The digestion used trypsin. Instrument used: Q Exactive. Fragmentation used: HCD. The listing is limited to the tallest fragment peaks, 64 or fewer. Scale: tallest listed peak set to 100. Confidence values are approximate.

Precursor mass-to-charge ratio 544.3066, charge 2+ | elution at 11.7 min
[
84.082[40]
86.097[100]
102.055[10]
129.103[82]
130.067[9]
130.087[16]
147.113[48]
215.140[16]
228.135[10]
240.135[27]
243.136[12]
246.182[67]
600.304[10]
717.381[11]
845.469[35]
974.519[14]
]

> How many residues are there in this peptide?
It contains 9 residues.

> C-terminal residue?
The residue is lysine (K).

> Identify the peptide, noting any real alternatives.
IEKENLDVK
Probability correct: 99%
Other candidates: -

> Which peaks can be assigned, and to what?
86.097 -> immonium L/I; 129.103 -> y1-H2O; 246.182 -> y2; 147.113 -> y1; 84.082 -> immonium K-NH3; 845.469 -> y7; 215.140 -> a2; 130.087 -> y1-NH3; 974.519 -> y8; 243.136 -> b2; 717.381 -> y6; 228.135 -> internal NL; 102.055 -> immonium E

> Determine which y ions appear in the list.
y1, y2, y6, y7 and y8.